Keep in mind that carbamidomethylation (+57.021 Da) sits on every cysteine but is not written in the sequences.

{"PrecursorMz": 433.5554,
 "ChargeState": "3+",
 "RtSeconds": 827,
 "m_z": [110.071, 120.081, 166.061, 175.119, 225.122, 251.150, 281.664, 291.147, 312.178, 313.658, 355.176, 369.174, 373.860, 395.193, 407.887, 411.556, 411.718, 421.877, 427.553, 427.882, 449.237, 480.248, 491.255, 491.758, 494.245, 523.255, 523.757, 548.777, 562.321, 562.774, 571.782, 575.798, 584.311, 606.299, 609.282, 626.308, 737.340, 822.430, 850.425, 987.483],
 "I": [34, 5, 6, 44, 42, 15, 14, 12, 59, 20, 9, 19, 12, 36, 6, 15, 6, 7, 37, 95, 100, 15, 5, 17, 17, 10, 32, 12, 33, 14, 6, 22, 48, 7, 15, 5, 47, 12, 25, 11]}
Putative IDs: {"MSRSFQIHHR": "confident"}
Modified residues: none | Chemical formula: C55H87N21O14S | Theoretical neutral mass: 1297.6462 Da | Matched intensity: 75% | Measured neutral mass: 1297.644 Da
Peak labels: H immonium at 110.07, F immonium at 120.08, y1 at 175.12, y3++ at 225.12, IH internal at 251.15, y4++ at 281.66, y2 at 312.18, b6++ at 369.17, prec-H2O+++ at 427.55, prec-NH3+++ at 427.88, y3 at 449.24, b8++ at 494.25, y4 at 562.32, b9++ at 562.77, y9-NH3++ at 575.80, y9++ at 584.31, b5 at 609.28, b6 at 737.34, a7 at 822.43, b7 at 850.43, b8 at 987.48

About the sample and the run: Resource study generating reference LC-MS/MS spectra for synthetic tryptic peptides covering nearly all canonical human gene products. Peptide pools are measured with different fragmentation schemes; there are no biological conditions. Sample details: run type: standard. Ions fragmented via HCD. No biological sample was used; the peptides were synthesised.